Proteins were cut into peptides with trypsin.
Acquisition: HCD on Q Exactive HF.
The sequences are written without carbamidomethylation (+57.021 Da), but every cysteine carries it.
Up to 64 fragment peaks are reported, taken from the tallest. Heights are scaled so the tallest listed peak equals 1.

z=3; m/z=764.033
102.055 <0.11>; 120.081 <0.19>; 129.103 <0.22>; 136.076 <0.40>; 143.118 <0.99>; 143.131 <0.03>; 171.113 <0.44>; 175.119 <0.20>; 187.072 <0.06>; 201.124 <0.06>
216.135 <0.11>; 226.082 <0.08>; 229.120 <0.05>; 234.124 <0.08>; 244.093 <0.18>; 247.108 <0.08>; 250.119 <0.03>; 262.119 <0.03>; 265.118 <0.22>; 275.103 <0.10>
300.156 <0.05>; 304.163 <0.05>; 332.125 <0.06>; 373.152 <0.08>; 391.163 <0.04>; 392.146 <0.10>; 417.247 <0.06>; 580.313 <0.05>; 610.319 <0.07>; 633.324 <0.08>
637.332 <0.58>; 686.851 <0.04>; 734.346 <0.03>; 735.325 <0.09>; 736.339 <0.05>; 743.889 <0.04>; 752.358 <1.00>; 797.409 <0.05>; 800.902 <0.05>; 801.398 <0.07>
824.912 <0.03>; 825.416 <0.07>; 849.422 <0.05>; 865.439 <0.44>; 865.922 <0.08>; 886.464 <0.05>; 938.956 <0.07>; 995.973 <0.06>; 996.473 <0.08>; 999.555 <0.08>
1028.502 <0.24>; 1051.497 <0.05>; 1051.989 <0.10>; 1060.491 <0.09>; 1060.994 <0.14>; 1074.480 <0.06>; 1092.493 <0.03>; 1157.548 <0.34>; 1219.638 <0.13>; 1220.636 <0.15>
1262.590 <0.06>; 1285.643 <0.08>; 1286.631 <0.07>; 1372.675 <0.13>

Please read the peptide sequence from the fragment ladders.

Precursor at m/z 764.033 and 3+, hence neutral mass 2289.077 Da.

y series, C-terminal end first, starting from the mass of water plus a proton (19.018):
y1 175.119: +156.101 = R
y2 304.163: +129.044 = E
y3 417.247: +113.084 = L/I
y4 580.313: +163.066 = Y
y5 637.332: +57.019 = G
y6 752.358: +115.026 = maybe D
y7 865.439: +113.081 = L/I
y8 1028.502: +163.063 = Y
y9 1157.548: +129.046 = E
y10 1285.643: +128.095 = K
y11 1372.675: +87.032 = S
Subtract the last y ion from the whole peptide (MH+): 917.41 = a stretch that the mass alone does not identify

Starting from a proton (1.007), the b series reads from the N-terminus:
b2 171.113: +170.106 = possibly A + V, or G + L/I
b3 300.156: +129.043 = E
b ion 1262.590: +962.434 = a stretch that the mass alone does not identify

Across the two ladders, b 300.156 to the complement of y 1372.675: 618.26 = a stretch that the mass alone does not identify

These steps get as far as [gap 170.106]E[gap 618.26]SKEYL[gap 115.026]GYLER, leaving the gaps open. L = Leu or Ile.

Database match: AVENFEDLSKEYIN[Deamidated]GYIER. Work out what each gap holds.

AV weighs 170.106, for the gap of 170.106.
NFEDL weighs 618.265, for the gap of 618.26.
N[Deamidated] weighs 115.027, for the gap of 115.026.
Whole peptide: calculated 2289.080 Da, measured 2289.077.

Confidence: 99%
Fragment assignments: 175.119 = y1, 304.163 = y2, 417.247 = y3, 580.313 = y4, 637.332 = y5, 752.358 = y6, 865.439 = y7, 1028.502 = y8, 1157.548 = y9, 1285.643 = y10, 1372.675 = y11, 686.851 = y11++, 800.902 = y13++, 938.956 = y15++, 995.973 = y16++, 1060.491 = y17++, 171.113 = b2, 300.156 = b3, 1262.590 = b11, 734.346 = y6-H2O, 735.325 = y6-NH3, 1051.497 = y17-H2O++, 1051.989 = y17-NH3++, 143.118 = a2, 201.124 = internal LS, 216.135 = internal SK, 226.082 = internal EN-H2O, 229.120 = internal VE, 234.124 = internal NF-CO, 244.093 = internal EN, 262.119 = internal NF, 373.152 = internal ENF-H2O, 391.163 = internal ENF, 392.146 = internal FED, 102.055 = imm. E, 120.081 = imm. F, 136.076 = imm. Y, 801.398 = y13++ iso1, 996.473 = y16++ iso1, 1060.994 = y17++ iso1